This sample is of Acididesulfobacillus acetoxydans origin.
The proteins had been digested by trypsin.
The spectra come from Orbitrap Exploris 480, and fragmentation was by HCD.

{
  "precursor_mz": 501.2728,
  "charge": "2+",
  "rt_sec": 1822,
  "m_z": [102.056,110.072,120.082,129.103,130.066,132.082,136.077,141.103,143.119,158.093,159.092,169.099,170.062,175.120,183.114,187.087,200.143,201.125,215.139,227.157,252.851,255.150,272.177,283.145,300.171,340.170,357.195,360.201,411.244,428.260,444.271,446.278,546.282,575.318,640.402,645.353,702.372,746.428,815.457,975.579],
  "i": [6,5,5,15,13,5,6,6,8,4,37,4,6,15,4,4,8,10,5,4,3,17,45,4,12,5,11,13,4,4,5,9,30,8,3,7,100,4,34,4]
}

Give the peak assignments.
- y(1)-NH3, 158.093
- immonium W, 159.092
- y(1), 175.120
- a(2), 272.177
- b(2), 300.171
- b(3), 357.195
- y(4), 360.201
- y(5), 546.282
- y(6), 645.353
- y(7), 702.372
- y(8), 815.457

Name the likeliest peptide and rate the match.
#1 WLGVWGAGR: 99%